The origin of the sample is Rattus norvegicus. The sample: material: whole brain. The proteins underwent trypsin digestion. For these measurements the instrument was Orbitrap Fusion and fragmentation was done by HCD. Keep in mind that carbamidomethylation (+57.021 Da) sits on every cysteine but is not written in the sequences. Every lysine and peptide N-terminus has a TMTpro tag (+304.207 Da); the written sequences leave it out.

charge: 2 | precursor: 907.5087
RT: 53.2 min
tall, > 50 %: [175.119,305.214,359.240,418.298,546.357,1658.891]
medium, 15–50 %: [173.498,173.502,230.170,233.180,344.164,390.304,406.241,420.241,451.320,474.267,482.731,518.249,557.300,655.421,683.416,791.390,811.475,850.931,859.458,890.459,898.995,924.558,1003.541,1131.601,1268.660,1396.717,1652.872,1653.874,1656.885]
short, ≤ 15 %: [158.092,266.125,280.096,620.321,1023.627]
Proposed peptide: LQHQLVSTEDALR
Certainty: very high
PTMs: only the fixed ones
Elemental formula: C72[13C]7H133N21[15N]2O25
Precursor error: +0.5 ppm
Backbone bonds with an ion: 9 of 12
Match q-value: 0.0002
Protein match: CAP-GLY domain containing linker protein 2 (Clip2, G3V949)
Residues the ladder does not order: S7-E9, A11-L12
Peak labels: 158.092 is y1-NH3; 175.119 is y1; 266.125 is QH internal; 305.214 is cleaved tag; 359.240 is y3; 390.304 is a1; 418.298 is b1; 474.267 is y4; 546.357 is b2; 557.300 is y10-H2O^2; 655.421 is a3; 683.416 is b3; 791.390 is y7; 811.475 is b4; 890.459 is y8; 898.995 is precursor-NH3^2; 924.558 is b5; 1003.541 is y9; 1023.627 is b6; 1131.601 is y10; 1268.660 is y11; 1396.717 is y12